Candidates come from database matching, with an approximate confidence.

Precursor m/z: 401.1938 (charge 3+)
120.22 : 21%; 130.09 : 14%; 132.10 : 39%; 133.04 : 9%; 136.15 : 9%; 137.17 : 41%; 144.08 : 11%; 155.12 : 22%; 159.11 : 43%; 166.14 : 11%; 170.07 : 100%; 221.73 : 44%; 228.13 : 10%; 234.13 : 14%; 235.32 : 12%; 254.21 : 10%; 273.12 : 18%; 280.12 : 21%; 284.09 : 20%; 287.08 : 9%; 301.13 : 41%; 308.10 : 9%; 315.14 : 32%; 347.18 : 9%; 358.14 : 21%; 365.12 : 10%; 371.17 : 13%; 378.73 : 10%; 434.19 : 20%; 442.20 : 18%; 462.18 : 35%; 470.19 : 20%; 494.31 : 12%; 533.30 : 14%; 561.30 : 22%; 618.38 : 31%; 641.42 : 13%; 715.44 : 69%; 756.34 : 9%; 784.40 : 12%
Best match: WYHPGC[Carbamidomethyl]FVK[Label:13C(6)15N(2)], 99%
Modified residues: carbamidomethylation on C6 and a heavy SILAC label on K9
Precursor error: -2.8 ppm
Bonds covered: 5 of 8
From protein: Poly [ADP-ribose] polymerase 1 (PARP1, P09874)
Species: Homo sapiens
Order taken from the database: W1-H3, C6-F7
Peaks accounted for: y1 at 155.12; y2 at 254.21; y4 at 561.30; y5 at 618.38; y6 at 715.44; y6^2 at 358.14; b5 at 641.42; y1-H2O at 137.17; F immonium at 120.22; Y immonium at 136.15; W immonium at 159.11

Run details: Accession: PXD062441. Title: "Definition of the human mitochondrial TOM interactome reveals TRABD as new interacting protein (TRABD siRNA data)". Species sampled: Homo sapiens. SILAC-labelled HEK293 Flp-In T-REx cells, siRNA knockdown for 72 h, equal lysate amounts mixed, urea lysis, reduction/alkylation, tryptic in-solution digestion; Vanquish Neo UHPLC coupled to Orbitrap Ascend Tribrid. Experimental condition: strain: HEK293 Flp-In T-REx; material: whole cell lysate; medium: SILAC DMEM high glucose with 10% dialyzed FBS; time: 72 h after siRNA transfection; silac mix: TRABD siRNA versus non-targeting siRNA. Digestion enzyme: trypsin. MS instrument: Orbitrap Ascend | fragmentation: HCD. Fragment masses are of low resolution, good to about 0.5 m/z.